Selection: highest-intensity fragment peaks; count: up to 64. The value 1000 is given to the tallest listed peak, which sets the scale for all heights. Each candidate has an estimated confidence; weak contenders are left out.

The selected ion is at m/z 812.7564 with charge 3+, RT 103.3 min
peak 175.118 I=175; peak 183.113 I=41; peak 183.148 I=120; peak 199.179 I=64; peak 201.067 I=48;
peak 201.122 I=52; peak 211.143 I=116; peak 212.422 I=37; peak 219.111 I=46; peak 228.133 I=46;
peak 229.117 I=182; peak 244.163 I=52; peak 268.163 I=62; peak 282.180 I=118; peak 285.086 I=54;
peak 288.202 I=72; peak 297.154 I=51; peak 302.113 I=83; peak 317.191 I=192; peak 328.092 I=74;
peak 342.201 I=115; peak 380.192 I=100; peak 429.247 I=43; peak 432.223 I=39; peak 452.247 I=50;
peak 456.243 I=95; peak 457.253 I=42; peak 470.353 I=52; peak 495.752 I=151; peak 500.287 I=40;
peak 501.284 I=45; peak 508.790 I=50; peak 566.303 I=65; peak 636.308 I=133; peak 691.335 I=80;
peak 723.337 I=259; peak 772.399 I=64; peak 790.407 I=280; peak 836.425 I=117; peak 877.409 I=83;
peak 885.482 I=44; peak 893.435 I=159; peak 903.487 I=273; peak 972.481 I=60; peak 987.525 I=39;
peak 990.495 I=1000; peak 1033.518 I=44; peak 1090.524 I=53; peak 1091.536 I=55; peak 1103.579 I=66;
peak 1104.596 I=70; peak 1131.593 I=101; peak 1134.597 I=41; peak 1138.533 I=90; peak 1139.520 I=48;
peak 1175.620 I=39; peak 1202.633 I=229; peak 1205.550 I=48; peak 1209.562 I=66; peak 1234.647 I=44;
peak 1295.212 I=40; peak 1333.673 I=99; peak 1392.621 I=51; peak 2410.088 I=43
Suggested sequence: ELHPDVVLLDAMLPGLSGFDAAR
Confidence in the match: confident
Formula: C109H174N28O33S
Precursor error: -1.8 ppm
Cleavages seen: 16 of 22
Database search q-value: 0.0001
From protein: Response regulator, LuxR family (NITMOv2_2539, A0A0K2GED7)
Organism: Nitrospira moscoviensis
Explained peaks:
175.118  y1
317.191  y3
432.223  y4
636.308  y6
723.337  y7
836.425  y8
893.435  y9
990.495  y10
495.752  y10²⁺
1103.579  y11
380.192  b3
691.335  b6
790.407  b7
903.487  b8
452.247  b8²⁺
508.790  b9²⁺
1131.593  b10
566.303  b10²⁺
1202.633  b11
1333.673  b12
772.399  b14²⁺
972.481  y10-H2O
885.482  b8-H2O
183.113  int(LS-H2O)
183.148  int(LP-CO)
201.122  int(LS)
211.143  int(LP)
229.117  int(LD)
268.163  int(LPG)
342.201  int(LLD)

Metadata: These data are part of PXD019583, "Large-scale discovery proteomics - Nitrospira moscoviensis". In terms of species, the sample is from Nitrospira moscoviensis. Sample conditions: run type: fraction series; strain: M-1; genome: NZ_CP011801.1; material: cells; medium: NOB mineral salts medium with nitrite; setting: membrane bioreactor, steady state; extract: soluble protein fraction, high pH reversed-phase fractionated; fraction: high pH fraction 7. The proteins had been digested by trypsin. Data were collected on Q Exactive.